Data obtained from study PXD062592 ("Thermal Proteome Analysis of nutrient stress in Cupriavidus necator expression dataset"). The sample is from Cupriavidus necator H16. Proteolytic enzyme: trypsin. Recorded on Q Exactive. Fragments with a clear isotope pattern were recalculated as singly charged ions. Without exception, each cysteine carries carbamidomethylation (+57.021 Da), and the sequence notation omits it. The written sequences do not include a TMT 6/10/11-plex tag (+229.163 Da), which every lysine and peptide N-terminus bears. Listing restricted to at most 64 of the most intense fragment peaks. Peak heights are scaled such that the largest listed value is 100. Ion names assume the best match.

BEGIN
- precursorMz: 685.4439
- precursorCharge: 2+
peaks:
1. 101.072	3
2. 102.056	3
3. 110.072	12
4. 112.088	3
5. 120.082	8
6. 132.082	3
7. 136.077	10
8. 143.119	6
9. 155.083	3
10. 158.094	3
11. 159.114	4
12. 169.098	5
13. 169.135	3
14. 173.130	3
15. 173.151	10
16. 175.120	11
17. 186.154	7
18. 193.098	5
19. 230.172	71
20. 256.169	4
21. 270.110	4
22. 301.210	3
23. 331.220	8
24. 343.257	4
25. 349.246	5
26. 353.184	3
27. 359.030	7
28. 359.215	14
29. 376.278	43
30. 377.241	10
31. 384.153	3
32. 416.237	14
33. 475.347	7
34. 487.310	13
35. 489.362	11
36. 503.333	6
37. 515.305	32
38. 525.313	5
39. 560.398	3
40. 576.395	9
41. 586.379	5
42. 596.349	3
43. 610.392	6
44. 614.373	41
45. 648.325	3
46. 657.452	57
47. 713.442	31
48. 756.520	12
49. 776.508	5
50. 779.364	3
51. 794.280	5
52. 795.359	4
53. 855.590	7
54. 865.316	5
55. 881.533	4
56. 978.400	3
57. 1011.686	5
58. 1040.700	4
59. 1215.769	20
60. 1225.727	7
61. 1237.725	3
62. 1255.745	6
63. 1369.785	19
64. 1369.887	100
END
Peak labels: y1 +K at 376.278, y2 +L at 489.362, y3 +A at 560.398, y4 +P at 657.452, y5 +V at 756.520, y6 +V at 855.590, y8 +GV at 1011.686, b1 +E at 359.215, b2 +G at 416.237, b3 +V at 515.305, b4 +V at 614.373, b5 +V at 713.442, b7 +PA at 881.533, a1 at 331.220, a3 at 487.310, a4 at 586.379, p at 1369.887, int. PA at 169.098, int. GVV at 256.169, immonium E at 102.056, cleaved tag at 230.172
ID: EGVVVPALK
Match confidence: high
Molecular formula: C58[13C]8H114N12[15N]2O16
Explained intensity: 66%
Bond coverage: 8 of 8
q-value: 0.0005
From protein: Adenylosuccinate lyase (purB, Q0K722)
Position in protein: 142-150
Species: Cupriavidus necator
Observed mass: 1368.873 Da